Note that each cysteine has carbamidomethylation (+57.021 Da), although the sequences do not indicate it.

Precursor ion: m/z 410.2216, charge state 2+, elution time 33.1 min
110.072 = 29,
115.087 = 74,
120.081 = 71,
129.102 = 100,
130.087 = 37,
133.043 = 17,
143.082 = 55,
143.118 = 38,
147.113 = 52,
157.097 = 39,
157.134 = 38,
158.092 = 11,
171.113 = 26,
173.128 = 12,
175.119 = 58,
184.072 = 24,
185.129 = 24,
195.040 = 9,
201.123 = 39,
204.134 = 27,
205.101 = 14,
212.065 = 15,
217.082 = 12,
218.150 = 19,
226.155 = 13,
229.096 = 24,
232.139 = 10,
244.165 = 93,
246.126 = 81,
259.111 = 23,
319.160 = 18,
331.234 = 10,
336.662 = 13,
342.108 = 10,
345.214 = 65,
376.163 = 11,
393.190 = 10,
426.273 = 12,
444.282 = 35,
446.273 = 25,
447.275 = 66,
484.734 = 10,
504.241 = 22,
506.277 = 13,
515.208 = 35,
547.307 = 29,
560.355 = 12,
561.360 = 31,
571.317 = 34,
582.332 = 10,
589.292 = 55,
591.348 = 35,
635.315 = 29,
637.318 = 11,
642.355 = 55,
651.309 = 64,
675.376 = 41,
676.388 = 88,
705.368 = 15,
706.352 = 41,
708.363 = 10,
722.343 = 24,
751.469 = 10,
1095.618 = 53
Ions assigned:
y(1): 147.113
y(2): 244.165
y(3): 345.214
y(4): 444.282
y(5): 591.348
b(2): 229.096
b(3): 376.163
y(1)-H2O: 129.102
y(1)-NH3: 130.087
y(2)-H2O: 226.155
y(4)-H2O: 426.273
b(2)-NH3: 212.065
imm F: 120.081
Peptide candidates:
* NNFVTPK (prob. 98%)
Mods: none | Elemental formula: C37H58N10O11 | Calculated mass: 818.4287 Da | Backbone bonds with an ion: 5 of 6 | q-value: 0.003 | Neutral mass: 818.429 Da

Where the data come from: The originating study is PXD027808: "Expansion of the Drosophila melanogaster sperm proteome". Species sampled: Drosophila melanogaster. Sample conditions: strain: w1118; material: sperm from seminal vesicles; time: 7 days old; medium: cornmeal medium. Proteolytic enzyme: trypsin. Data were collected on Q Exactive.